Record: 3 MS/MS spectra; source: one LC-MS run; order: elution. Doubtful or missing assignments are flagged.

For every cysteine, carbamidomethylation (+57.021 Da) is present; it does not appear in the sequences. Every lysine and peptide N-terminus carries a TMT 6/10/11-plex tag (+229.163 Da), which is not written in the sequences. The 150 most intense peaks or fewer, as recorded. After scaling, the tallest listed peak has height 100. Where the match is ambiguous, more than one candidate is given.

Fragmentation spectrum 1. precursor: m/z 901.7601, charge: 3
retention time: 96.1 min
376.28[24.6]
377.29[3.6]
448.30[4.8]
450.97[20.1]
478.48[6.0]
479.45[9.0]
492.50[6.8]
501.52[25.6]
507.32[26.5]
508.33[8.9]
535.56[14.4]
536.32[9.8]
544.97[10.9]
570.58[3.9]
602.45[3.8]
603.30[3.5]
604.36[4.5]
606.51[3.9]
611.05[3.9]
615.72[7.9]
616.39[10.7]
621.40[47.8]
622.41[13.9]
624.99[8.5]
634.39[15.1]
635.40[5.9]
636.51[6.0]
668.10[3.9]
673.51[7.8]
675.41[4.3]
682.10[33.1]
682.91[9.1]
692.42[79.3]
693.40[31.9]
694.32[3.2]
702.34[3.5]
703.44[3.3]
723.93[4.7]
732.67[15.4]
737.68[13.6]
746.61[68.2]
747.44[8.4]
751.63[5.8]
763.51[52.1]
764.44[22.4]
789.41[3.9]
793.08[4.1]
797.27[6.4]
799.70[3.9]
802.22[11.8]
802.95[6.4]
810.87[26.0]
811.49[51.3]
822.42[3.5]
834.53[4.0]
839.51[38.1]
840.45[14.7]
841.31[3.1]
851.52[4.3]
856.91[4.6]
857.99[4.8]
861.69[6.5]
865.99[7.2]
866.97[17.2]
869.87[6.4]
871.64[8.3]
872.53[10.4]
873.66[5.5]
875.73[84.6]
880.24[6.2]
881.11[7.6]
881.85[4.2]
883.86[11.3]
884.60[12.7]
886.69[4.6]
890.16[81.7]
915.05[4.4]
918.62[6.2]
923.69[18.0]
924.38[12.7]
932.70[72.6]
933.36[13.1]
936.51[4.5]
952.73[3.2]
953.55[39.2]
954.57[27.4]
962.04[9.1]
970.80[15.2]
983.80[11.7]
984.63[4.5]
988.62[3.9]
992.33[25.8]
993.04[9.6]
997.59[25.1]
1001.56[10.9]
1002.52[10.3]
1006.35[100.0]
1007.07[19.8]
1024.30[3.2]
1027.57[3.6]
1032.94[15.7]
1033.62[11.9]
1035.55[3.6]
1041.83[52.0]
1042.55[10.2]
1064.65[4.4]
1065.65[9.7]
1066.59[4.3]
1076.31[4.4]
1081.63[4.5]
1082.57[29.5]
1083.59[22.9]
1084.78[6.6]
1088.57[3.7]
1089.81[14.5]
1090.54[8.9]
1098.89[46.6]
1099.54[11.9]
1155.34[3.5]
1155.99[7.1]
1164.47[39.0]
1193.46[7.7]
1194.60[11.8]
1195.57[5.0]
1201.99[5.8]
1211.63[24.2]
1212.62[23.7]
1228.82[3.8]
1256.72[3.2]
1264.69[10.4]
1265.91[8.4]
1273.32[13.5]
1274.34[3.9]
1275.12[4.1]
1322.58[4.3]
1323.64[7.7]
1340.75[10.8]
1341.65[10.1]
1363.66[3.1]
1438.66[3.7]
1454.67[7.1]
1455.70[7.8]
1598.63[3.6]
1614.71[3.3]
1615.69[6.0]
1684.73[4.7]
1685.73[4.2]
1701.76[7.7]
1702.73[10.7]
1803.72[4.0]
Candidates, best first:
- AFSVEHTSCNEEEN[Deamidated]FANMK (0.40)
- AFSVEHTSCN[Deamidated]EEENFANMK (0.30)
- AFSVEHTSCNEEENFANMK via the M+1 peak (0.15)
Protein's organism: Homo sapiens
Annotated peaks for the leading candidate: 376.28 is y1, 377.29 is y1 M+1, 448.30 is b2, 450.97 is b6 2+, 501.52 is b7 2+, 507.32 is y2, 508.33 is y2 M+1, 544.97 is b8 2+, 604.36 is y3-NH3, 616.39 is b4-H2O, 621.40 is y3, 622.41 is y3 M+1, 624.99 is b9 2+, 634.39 is b4, 635.40 is b4 M+1, 675.41 is y4-NH3, 682.10 is b10 2+, 692.42 is y4, 693.40 is y4 M+1, 746.61 is b11 2+, 763.51 is b5, 764.44 is b5 M+1, 810.87 is b12 2+, 839.51 is y5, 840.45 is y5 M+1, 872.53 is a6, 875.73 is b13 2+, 924.38 is b14-NH3 2+ or b14-H2O 2+, 932.70 is b14 2+, 936.51 is y6-H2O, 954.57 is y6, 962.04 is y14-H2O 2+, 997.59 is b15-H2O 2+, 1001.56 is b7, 1006.35 is b15 2+, 1032.94 is b16-H2O 2+, 1035.55 is y15 2+, 1041.83 is b16 2+, 1065.65 is y7-H2O, 1083.59 is y7, 1084.78 is y7 M+1, 1088.57 is b8, 1098.89 is b17 2+, 1164.47 is b18 2+, 1194.60 is y8-H2O, 1212.62 is y8, 1323.64 is y9-H2O, 1455.70 is y10, 1615.69 is y11, 1684.73 is y12-H2O, 1702.73 is y12, 1803.72 is y13

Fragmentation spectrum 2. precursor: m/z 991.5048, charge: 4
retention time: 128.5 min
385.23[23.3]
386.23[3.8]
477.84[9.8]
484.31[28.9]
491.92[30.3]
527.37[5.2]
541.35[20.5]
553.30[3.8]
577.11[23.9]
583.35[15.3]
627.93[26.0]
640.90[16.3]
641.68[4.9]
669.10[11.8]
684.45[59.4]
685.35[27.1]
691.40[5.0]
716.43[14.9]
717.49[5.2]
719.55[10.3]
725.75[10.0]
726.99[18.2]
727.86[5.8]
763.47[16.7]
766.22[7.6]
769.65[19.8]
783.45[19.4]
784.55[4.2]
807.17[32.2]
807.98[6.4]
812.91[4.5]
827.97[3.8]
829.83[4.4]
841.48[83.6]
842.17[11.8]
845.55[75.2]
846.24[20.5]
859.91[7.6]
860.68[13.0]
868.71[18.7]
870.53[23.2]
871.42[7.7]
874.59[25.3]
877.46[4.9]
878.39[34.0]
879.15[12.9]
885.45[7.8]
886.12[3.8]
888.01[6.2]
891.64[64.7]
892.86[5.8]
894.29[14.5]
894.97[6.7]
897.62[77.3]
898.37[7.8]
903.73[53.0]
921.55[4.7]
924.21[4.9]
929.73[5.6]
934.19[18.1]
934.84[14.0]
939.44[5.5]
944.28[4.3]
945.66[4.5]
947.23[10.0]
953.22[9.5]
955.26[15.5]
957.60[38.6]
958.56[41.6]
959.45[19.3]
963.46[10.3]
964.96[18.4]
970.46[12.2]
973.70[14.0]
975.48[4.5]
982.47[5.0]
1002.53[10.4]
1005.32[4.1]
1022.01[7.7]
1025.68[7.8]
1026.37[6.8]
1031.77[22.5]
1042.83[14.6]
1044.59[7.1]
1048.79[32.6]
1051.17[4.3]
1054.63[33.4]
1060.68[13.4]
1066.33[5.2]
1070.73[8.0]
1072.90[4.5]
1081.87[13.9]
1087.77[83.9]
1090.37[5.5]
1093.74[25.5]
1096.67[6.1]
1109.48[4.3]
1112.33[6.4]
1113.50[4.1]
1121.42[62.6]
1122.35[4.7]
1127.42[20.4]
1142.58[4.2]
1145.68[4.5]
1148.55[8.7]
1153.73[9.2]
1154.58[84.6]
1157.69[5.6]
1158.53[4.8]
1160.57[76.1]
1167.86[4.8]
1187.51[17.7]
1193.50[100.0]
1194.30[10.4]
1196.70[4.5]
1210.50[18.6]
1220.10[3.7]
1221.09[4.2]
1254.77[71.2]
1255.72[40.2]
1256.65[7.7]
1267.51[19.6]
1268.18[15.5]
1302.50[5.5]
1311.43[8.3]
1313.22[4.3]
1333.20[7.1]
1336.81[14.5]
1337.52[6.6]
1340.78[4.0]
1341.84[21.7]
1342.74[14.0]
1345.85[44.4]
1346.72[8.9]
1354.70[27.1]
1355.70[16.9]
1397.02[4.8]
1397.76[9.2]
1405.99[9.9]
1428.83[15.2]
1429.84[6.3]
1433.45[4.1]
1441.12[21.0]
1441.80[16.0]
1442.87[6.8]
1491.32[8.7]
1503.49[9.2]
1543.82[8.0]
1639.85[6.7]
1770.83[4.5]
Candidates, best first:
- NTAAEEHVAQGDATLEHSTNLDSSPSLSSVTVVPLR via the M+1 peak (0.98)
Bond coverage: 24 of 35
Protein's organism: Homo sapiens
Order not fixed by the main ion series: N1-E5, E6-H7, A13-T14, L15-E16, H17-T19, P34-R36
Annotated peaks: 385.23 is y3, 386.23 is y3 M+1, 484.31 is y4, 491.92 is b7 2+, 541.35 is b8 2+, 577.11 is b9 2+, 583.35 is y5, 627.93 is y12 2+, 640.90 is b10 2+, 684.45 is y6, 685.35 is y6 M+1, 716.43 is b5, 717.49 is b5 M+1, 726.99 is b12 2+, 769.65 is b20 3+, 783.45 is y7, 784.55 is y7 M+1, 807.17 is b21 3+, 812.91 is b14 2+, 845.55 is b6 or b22 3+, 870.53 is y8, 871.42 is y8 M+1, 903.73 is b24 3+, 934.19 is b16 2+, 957.60 is y9, 982.47 is b7, 1002.53 is b17 2+ or b27 3+, 1031.77 is b28 3+, 1048.79 is y20 2+, 1070.73 is y10, 1096.67 is b19 2+, 1153.73 is b20 2+, 1157.69 is y11, 1158.53 is y11 M+1, 1160.57 is b32 3+, 1193.50 is b33 3+, 1254.77 is y12, 1267.51 is b22 2+, 1311.43 is b23 2+, 1313.22 is y25 2+, 1341.84 is y13, 1342.74 is y13 M+1, 1345.85 is b24-H2O 2+, 1354.70 is b24 2+, 1405.99 is y27 2+, 1428.83 is y14, 1429.84 is y14 M+1, 1441.12 is y28 2+, 1503.49 is b27 2+, 1543.82 is y15

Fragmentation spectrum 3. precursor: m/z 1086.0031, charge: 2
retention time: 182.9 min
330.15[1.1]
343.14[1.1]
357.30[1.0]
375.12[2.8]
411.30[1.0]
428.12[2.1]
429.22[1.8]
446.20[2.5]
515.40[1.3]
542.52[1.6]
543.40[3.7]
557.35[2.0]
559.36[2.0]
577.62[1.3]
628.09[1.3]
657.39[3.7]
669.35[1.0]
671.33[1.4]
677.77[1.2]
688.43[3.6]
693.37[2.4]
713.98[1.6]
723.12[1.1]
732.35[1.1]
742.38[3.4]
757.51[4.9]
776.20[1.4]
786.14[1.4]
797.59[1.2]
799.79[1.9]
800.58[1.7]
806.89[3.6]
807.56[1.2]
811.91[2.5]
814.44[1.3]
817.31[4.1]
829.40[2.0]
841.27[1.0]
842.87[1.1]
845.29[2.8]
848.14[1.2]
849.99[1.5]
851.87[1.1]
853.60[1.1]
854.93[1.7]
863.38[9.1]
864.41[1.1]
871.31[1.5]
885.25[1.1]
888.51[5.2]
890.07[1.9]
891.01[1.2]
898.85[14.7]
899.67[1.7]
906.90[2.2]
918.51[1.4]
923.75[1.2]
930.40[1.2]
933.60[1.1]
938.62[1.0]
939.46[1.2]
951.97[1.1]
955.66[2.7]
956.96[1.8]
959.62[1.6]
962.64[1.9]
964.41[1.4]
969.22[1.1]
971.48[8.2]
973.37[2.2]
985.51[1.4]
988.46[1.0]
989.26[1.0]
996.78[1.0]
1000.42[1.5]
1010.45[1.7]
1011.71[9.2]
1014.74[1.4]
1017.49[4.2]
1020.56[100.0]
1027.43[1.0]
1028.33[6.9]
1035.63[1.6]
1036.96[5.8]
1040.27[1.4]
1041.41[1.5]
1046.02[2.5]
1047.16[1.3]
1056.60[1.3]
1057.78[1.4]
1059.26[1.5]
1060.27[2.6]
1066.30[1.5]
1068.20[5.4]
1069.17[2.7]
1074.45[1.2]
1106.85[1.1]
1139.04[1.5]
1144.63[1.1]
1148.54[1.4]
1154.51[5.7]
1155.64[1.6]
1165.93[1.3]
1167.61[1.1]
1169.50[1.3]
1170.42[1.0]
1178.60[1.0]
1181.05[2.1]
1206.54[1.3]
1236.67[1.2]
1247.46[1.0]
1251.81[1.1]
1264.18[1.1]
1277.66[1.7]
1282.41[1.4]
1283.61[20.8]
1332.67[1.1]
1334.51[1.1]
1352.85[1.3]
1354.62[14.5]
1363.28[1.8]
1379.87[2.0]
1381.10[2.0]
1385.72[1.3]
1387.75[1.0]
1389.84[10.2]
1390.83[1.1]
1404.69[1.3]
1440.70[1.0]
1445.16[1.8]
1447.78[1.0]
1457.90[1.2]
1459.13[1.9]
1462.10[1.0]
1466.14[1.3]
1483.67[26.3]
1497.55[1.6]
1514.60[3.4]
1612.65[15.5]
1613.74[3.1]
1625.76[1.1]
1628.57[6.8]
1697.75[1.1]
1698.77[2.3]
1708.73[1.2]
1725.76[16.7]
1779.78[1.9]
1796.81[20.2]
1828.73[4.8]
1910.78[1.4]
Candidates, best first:
- ITVNGDS[Phospho]SAEAEELANEI (0.65)
- ITVNGDSS[Phospho]AEAEELANEI (0.30)
Protein's organism: Homo sapiens
Annotated peaks for the leading candidate: 375.12 is y3, 428.12 is y4-H2O, 446.20 is y4, 543.40 is b3, 657.39 is b4, 688.43 is y6, 817.31 is y7, 888.51 is y8, 985.51 is b8-H3PO4, 1017.49 is y9, 1020.56 is b17 2+, 1154.51 is b9, 1155.64 is b9 M+1, 1283.61 is b10, 1354.62 is b11, 1483.67 is b12, 1514.60 is y14, 1612.65 is b13, 1613.74 is b13 M+1, 1628.57 is y15, 1698.77 is b15-H3PO4, 1725.76 is b14, 1796.81 is b15, 1828.73 is y17

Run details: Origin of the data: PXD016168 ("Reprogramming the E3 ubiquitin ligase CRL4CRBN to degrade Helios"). The sample was taken from Homo sapiens. Experimental condition: run type: fraction series; strain: Jurkat; material: cells; health: T-cell acute lymphoblastic leukemia cell line; time: 4 hours; tmt channels: vehicle (DMSO) x3, ALV1 1 µM, ALV2 1 µM; fraction: 7. The protease used was trypsin. Tandem mass spectra were obtained on Orbitrap Fusion Lumos by means of CID fragmentation. Fragment tolerance: 0.5 m/z.